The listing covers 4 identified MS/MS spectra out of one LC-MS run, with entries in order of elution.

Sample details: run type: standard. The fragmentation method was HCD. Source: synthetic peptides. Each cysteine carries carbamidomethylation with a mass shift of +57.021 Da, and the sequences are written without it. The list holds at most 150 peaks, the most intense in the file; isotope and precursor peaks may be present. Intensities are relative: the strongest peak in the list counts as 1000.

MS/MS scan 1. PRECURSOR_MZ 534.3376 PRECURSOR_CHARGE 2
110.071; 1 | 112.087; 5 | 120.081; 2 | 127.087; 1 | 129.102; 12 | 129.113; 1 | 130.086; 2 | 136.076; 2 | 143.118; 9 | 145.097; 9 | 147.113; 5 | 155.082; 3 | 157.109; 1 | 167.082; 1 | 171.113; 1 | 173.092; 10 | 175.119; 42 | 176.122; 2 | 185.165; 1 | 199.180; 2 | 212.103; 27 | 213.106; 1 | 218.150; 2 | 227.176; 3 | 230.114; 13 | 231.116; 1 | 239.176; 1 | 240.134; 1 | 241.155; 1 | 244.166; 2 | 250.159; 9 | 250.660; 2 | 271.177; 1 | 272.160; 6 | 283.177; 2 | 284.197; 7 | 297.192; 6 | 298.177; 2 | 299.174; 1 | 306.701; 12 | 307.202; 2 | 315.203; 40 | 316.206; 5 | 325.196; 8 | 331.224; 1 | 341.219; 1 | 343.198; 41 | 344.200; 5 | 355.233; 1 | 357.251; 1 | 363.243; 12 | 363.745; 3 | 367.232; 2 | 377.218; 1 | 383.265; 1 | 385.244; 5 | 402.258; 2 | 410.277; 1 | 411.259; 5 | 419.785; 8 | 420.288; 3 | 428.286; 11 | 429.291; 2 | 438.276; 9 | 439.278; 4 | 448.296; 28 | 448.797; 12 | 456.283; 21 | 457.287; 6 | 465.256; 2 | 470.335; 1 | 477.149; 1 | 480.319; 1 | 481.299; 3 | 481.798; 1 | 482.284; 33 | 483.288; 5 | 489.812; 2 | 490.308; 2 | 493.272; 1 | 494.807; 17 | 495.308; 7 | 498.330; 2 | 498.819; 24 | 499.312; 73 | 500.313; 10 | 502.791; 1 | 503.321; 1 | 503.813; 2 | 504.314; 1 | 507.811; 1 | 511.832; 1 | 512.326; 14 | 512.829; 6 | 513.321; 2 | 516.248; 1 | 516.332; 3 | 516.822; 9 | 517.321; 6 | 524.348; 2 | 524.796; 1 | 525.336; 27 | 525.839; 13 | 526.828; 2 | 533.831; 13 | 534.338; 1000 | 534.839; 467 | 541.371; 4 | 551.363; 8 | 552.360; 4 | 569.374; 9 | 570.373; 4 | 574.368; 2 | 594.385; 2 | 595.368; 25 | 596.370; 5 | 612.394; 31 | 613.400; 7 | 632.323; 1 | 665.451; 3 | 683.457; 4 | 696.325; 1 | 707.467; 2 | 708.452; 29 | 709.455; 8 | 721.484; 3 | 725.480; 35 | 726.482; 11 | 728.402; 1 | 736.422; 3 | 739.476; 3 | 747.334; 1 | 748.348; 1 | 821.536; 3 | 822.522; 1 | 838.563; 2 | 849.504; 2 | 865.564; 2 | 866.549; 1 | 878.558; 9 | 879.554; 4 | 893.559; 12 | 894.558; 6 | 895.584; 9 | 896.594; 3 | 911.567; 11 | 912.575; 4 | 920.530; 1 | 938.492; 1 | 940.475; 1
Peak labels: y1+ +R = 175.12, y2+ +R = 331.22, y3+ +A = 402.26, y4+ +P = 499.31, y5+ +L = 612.39, y5++ = 306.70, y6+ +I = 725.48, y6++ = 363.24, y7+ +I = 838.56, y7++ = 419.79, y8+ +G = 895.58, y8++ = 448.30, y9++ +T = 498.82, b2+ +AT = 173.09, b3+ +G = 230.11, b4+ +I = 343.20, b5+ +I = 456.28, b9+ = 893.56, y1-H2O+ = 157.11, y4-H2O+ = 481.30, y4-NH3+ = 482.28, y5-NH3+ = 595.37, y6-NH3+ = 708.45, y7-NH3+ = 821.54, y8-NH3+ = 878.56, y9-H2O++ = 489.81, y9-NH3++ = 490.31, b2-H2O+ = 155.08, b3-H2O+ = 212.10, b5-H2O+ = 438.28, a2+ = 145.10, a4+ = 315.20, a5+ = 428.29, a9+ = 865.56, parent-H2O++ = 525.34, parent++ = 534.34, internal GI-CO = 143.12, internal GI = 171.11, internal II-CO = 199.18, internal II = 227.18, internal TGI = 272.16, internal GII = 284.20, internal PAR = 325.20, internal TGII = 385.24, R-NH3 immonium = 112.09, R immonium = 129.11, y1+ iso1 = 176.12, b3-H2O+ iso1 = 213.11, b3+ iso1 = 231.12, y5++ iso1 = 307.20, a4+ iso1 = 316.21, b4+ iso1 = 344.20, y6++ iso1 = 363.75, y7++ iso1 = 420.29, a5+ iso1 = 429.29, b5-H2O+ iso1 = 439.28, y8++ iso1 = 448.80, b5+ iso1 = 457.29, y4-NH3+ iso1 = 483.29, y4+ iso1 = 500.31, parent-H2O++ iso1 = 525.84, parent++ iso1 = 534.84, y5-NH3+ iso1 = 596.37, y5+ iso1 = 613.40, y6-NH3+ iso1 = 709.46, y6+ iso1 = 726.48, y8-NH3+ iso1 = 879.55, b9+ iso1 = 894.56, y8+ iso1 = 896.59
Call: ATGIILPARR (0.99)
PTMs: none
Molecular formula: C47H86N16O12
Calculated monoisotopic mass: 1066.6611 Da
Order not shown by the fragments: none

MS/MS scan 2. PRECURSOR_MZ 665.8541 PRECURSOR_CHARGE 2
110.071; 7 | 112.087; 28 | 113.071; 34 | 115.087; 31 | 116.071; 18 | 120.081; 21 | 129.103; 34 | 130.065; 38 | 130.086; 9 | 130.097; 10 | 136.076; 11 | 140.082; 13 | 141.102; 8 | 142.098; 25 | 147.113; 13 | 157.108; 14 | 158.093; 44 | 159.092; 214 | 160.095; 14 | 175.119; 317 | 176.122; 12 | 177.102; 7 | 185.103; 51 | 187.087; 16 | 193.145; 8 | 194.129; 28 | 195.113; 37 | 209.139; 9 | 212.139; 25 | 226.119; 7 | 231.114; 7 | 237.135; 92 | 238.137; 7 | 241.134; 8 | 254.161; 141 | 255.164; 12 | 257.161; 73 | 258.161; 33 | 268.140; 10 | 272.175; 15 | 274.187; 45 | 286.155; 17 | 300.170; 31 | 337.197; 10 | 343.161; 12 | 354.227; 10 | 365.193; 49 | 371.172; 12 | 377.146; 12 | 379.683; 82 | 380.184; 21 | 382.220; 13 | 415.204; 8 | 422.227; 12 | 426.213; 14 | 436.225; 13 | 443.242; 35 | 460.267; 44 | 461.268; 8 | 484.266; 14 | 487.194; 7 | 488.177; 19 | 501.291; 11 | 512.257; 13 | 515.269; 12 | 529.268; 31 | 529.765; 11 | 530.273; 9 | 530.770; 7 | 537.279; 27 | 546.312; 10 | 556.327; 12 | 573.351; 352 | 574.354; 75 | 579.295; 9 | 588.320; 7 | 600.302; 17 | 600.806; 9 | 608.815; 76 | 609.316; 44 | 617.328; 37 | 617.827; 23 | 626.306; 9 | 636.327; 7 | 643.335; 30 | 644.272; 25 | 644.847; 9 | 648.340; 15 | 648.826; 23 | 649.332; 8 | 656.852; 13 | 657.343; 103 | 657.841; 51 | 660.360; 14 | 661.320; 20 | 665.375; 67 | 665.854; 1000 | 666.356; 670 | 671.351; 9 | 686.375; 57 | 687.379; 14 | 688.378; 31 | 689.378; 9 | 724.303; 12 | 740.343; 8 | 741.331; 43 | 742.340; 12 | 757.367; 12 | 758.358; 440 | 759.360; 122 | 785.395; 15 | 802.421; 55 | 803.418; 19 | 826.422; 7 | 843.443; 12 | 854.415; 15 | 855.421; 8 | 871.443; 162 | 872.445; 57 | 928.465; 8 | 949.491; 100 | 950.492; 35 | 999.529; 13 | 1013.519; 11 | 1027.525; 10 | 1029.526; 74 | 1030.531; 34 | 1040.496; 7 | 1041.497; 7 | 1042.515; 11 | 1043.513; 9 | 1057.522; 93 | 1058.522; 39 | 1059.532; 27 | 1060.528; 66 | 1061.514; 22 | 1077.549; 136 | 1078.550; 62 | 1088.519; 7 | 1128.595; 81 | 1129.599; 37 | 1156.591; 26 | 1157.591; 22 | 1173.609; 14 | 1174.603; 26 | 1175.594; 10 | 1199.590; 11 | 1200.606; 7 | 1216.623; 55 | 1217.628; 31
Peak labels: y1+ +R = 175.12, y2+ +V = 274.19, y3+ +W = 460.27, y4+ +L = 573.35, y5+ +D = 688.38, y6+ +N = 802.42, y7+ +F = 949.49, y8+ +Q = 1077.55, y9++ +R = 617.33, b2+ +PR = 254.16, b3+ +Q = 382.22, b5+ +FN = 643.34, b6+ +D = 758.36, b6++ = 379.68, b7+ +L = 871.44, b7++ = 436.23, b8+ +W = 1057.52, b8++ = 529.27, b9+ +V = 1156.59, y1-H2O+ = 157.11, y1-NH3+ = 158.09, y2-NH3+ = 257.16, y3-NH3+ = 443.24, y4-NH3+ = 556.33, y5-NH3+ = 671.35, y6-NH3+ = 785.40, y8-NH3+ = 1060.53, y9-NH3+ = 1216.62, y9-NH3++ = 608.82, b2-NH3+ = 237.14, b3-NH3+ = 365.19, b4-NH3+ = 512.26, b5-NH3+ = 626.31, b6-H2O+ = 740.34, b6-NH3+ = 741.33, b6-NH3++ = 371.17, b7-NH3+ = 854.42, b8-NH3+ = 1040.50, a3+ = 354.23, a7+ = 843.44, a8+ = 1029.53, a9+ = 1128.60, parent-H2O++ = 656.85, parent-NH3++ = 657.34, parent++ = 665.85, internal WV-CO = 258.16, internal LW-CO = 272.18, internal WV = 286.16, internal LW = 300.17, internal NDL = 343.16, internal FND = 377.15, R-NH3 immonium = 112.09, F immonium = 120.08, W immonium = 159.09, W immonium iso1 = 160.10, y1+ iso1 = 176.12, b2-NH3+ iso1 = 238.14, b2+ iso1 = 255.16, b6++ iso1 = 380.18, y3+ iso1 = 461.27, y4+ iso1 = 574.35, y9-NH3++ iso1 = 609.32, y9++ iso1 = 617.83, parent-NH3++ iso1 = 657.84, parent++ iso1 = 666.36, y5+ iso1 = 689.38, b6-NH3+ iso1 = 742.34, b6+ iso1 = 759.36, y6+ iso1 = 803.42, b7-NH3+ iso1 = 855.42, b7+ iso1 = 872.45, y7+ iso1 = 950.49, a8+ iso1 = 1030.53, b8-NH3+ iso1 = 1041.50, b8+ iso1 = 1058.52, b8+ iso2 = 1059.53, y8+ iso1 = 1078.55, a9+ iso1 = 1129.60, b9+ iso1 = 1157.59, y9-NH3+ iso1 = 1217.63
Call: PRQFNDLWVR (0.99)
PTMs: none
Molecular formula: C61H91N19O15
Calculated monoisotopic mass: 1329.6942 Da
Order not shown by the fragments: none

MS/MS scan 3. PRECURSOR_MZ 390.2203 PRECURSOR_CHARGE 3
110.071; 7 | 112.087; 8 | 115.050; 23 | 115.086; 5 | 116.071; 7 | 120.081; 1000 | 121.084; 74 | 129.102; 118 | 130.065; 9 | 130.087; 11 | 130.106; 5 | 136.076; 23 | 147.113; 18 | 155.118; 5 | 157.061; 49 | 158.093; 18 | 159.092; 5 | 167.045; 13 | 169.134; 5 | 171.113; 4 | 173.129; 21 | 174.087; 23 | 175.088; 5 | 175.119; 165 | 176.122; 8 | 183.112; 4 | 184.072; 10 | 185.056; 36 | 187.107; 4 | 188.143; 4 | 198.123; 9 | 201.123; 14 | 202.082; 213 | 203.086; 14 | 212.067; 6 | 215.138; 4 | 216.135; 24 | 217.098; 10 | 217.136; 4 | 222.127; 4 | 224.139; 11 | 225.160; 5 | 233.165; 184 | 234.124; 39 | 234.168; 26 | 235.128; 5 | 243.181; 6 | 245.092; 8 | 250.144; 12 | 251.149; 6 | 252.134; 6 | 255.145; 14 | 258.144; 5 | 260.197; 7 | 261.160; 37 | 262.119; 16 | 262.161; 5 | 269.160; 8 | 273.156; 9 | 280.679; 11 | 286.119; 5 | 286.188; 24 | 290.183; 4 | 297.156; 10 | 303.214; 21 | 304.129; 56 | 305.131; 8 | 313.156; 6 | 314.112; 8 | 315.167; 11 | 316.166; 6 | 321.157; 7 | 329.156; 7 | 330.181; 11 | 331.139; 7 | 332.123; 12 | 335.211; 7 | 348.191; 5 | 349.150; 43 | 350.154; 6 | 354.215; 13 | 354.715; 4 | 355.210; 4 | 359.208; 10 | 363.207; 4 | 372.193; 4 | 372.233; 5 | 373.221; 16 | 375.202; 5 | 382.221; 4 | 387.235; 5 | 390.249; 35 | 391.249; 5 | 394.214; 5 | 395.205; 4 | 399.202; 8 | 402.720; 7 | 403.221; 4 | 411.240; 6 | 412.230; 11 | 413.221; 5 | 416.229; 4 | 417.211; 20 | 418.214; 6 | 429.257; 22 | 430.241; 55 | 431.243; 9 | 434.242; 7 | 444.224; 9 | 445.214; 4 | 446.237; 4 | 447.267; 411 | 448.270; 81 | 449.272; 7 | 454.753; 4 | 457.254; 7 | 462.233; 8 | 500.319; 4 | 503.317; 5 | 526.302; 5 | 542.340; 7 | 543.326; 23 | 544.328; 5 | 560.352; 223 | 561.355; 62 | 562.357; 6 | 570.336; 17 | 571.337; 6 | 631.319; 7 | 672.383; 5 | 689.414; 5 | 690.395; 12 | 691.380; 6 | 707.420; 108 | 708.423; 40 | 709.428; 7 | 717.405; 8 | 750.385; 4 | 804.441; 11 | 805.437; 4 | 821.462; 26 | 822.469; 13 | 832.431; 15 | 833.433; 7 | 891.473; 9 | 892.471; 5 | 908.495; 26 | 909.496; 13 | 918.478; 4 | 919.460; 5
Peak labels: y1+ +R = 175.12, y2+ +K = 303.21, y4+ +GS = 447.27, y4++ = 224.14, y5+ +L = 560.35, y5++ = 280.68, y6+ +F = 707.42, y6++ = 354.22, y7+ +N = 821.46, y8+ +S = 908.50, y8++ = 454.75, b2+ +FL = 261.16, b3+ +S = 348.19, b4+ +N = 462.23, y1-NH3+ = 158.09, y2-NH3+ = 286.19, y3-H2O+ = 372.23, y3-NH3+ = 373.22, y4-H2O+ = 429.26, y4-NH3+ = 430.24, y5-H2O+ = 542.34, y5-NH3+ = 543.33, y6-H2O+ = 689.41, y6-NH3+ = 690.40, y7-NH3+ = 804.44, y7-NH3++ = 402.72, y8-NH3+ = 891.47, y8-NH3++ = 446.24, b3-H2O+ = 330.18, b4-H2O+ = 444.22, a2+ = 233.17, a4+ = 434.24, internal LG = 171.11, internal LS-CO = 173.13, internal SN-CO = 174.09, internal LS-H2O = 183.11, internal SN-H2O = 184.07, internal SK-H2O = 198.12, internal LS = 201.12, internal SN = 202.08, internal SK = 216.14, internal NF-CO = 234.12, internal GSK-H2O = 255.15, internal LGS = 258.14, internal NF = 262.12, internal GSK = 273.16, internal LSN-H2O = 297.16, internal LSN = 315.17, internal SNF-H2O = 331.14, internal SNF = 349.15, internal NFL = 375.20, R-NH3 immonium = 112.09, F immonium = 120.08, F immonium iso1 = 121.08, internal SN-CO iso1 = 175.09, y1+ iso1 = 176.12, internal SN iso1 = 203.09, internal SK iso1 = 217.14, a2+ iso1 = 234.17, internal NF-CO iso1 = 235.13, b2+ iso1 = 262.16, internal SNF iso1 = 350.15, y6++ iso1 = 354.72, y7-NH3++ iso1 = 403.22, y4-NH3+ iso1 = 431.24, y4+ iso1 = 448.27, y4+ iso2 = 449.27, y5-NH3+ iso1 = 544.33, y5+ iso1 = 561.36, y5+ iso2 = 562.36, y6+ iso1 = 708.42, y6+ iso2 = 709.43, y7-NH3+ iso1 = 805.44, y7+ iso1 = 822.47, y8-NH3+ iso1 = 892.47, y8+ iso1 = 909.50
Call: FLSNFLGSKR (0.99)
PTMs: none
Molecular formula: C54H85N15O14
Calculated monoisotopic mass: 1167.6400 Da
Order not shown by the fragments: F1-L2, G7-S8

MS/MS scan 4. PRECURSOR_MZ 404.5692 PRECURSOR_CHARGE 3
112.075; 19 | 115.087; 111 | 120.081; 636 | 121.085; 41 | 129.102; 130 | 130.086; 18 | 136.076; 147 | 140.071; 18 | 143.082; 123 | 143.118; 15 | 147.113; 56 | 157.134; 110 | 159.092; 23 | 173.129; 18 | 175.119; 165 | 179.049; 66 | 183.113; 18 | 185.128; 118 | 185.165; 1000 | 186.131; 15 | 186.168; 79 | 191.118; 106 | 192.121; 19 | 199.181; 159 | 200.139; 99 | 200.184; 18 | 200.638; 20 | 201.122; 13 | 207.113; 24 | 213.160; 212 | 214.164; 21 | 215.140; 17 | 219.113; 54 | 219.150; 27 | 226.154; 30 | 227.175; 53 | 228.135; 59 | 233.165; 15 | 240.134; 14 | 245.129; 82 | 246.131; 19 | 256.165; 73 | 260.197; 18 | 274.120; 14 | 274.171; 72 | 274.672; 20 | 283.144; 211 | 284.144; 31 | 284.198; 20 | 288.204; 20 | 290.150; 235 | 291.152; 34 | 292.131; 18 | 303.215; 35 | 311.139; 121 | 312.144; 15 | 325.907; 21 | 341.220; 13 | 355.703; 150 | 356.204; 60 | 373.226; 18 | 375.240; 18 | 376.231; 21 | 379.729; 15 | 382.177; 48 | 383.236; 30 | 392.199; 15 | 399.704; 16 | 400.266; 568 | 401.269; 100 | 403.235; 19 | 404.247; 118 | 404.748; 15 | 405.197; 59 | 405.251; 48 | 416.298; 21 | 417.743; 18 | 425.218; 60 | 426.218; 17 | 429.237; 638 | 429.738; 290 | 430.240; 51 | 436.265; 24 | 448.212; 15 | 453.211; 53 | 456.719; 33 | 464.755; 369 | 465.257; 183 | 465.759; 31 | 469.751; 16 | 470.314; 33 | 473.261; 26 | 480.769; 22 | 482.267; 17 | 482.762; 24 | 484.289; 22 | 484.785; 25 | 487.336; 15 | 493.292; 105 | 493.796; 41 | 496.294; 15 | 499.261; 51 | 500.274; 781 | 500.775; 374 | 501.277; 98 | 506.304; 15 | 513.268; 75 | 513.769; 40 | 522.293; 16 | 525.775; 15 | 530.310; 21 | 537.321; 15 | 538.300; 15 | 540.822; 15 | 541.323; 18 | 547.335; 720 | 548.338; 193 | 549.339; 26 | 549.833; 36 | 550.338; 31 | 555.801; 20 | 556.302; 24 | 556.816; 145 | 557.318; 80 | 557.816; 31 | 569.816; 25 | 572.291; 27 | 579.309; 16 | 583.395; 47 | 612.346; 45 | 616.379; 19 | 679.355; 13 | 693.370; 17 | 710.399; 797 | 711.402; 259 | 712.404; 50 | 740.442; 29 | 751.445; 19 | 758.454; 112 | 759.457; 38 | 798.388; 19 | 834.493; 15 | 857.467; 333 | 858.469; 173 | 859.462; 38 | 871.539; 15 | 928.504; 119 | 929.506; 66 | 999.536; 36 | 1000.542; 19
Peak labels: y1+ +R = 175.12, y2+ +K = 303.22, y3+ +P = 400.27, y3++ = 200.64, y4+ +F = 547.34, y4++ = 274.17, y5+ +Y = 710.40, y5++ = 355.70, y6+ +F = 857.47, y6++ = 429.24, y7+ +A = 928.50, y7++ = 464.76, y8+ +A = 999.54, y8++ = 500.27, y9++ +I = 556.82, b2+ +VI = 213.16, b3+ +A = 284.20, y3-NH3+ = 383.24, y4-NH3+ = 530.31, y5-NH3+ = 693.37, b5-H2O+ = 484.29, a2+ = 185.17, internal AA-CO = 115.09, internal AA = 143.08, internal IA-CO = 157.13, internal IA = 185.13, internal AF-CO = 191.12, internal AF = 219.11, internal PK = 226.15, internal FP = 245.13, internal IAA = 256.17, internal FY-CO = 283.14, internal AAF = 290.15, internal FY = 311.14, internal FPK = 373.23, internal AFY = 382.18, internal IAAF = 403.24, internal AAFY = 453.21, F immonium = 120.08, Y immonium = 136.08, F immonium iso1 = 121.09, internal IA iso1 = 186.13, a2+ iso1 = 186.17, internal AF-CO iso1 = 192.12, b2+ iso1 = 214.16, internal FP iso1 = 246.13, y4++ iso1 = 274.67, internal AAF iso1 = 291.15, internal FY iso1 = 312.14, y5++ iso1 = 356.20, y3+ iso1 = 401.27, y6++ iso1 = 429.74, y6++ iso2 = 430.24, y7++ iso1 = 465.26, y7++ iso2 = 465.76, y8++ iso1 = 500.78, y8++ iso2 = 501.28, y4+ iso1 = 548.34, y4+ iso2 = 549.34, y9++ iso1 = 557.32, y9++ iso2 = 557.82, y5+ iso1 = 711.40, y5+ iso2 = 712.40, y6+ iso1 = 858.47, y7+ iso1 = 929.51, y8+ iso1 = 1000.54
Call: VIAAFYFPKR (0.99)
PTMs: none
Molecular formula: C61H90N14O12
Calculated monoisotopic mass: 1210.6863 Da
Order not shown by the fragments: none